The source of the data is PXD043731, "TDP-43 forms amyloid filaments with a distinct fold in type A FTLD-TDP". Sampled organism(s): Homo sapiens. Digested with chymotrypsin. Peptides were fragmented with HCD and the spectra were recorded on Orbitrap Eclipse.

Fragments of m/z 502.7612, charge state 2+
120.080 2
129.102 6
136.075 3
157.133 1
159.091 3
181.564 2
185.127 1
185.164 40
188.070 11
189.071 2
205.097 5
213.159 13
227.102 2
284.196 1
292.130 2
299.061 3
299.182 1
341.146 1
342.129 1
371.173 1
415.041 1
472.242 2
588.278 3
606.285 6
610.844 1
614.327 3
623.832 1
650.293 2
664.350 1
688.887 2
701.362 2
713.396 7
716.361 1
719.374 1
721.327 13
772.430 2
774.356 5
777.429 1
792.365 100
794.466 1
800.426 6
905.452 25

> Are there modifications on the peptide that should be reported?
None.

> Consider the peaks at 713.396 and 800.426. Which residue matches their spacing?
The spacing comes out at 87.030. That corresponds to serine (S), residue mass 87.032.

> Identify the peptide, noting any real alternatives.
1. VLAARSDSW, high

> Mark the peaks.
205.10,y1 +W
292.13,y2 +S
650.29,y5 +RSD
721.33,y6 +A
792.37,y7 +A
905.45,y8 +L
213.16,b2 +VL
284.20,b3 +A
713.40,b7
800.43,b8 +S
774.36,y7-H2O
185.16,a2
772.43,a8
157.13,int(LA-CO)
185.13,int(LA)
299.18,int(AAR)
159.09,imm. W

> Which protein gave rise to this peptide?
Rabankyrin-5 (ANKFY1, Q9P2R3), residues 85 to 93.

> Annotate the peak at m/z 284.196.
The ion b3 gives the peak at m/z 284.196; it corresponds to the first 3 residues (VLA), charge 1+.

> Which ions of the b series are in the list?
b2, b3, b7 and b8.

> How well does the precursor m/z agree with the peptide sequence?
Compared with the calculated m/z (502.7616), the error amounts to -0.8 ppm.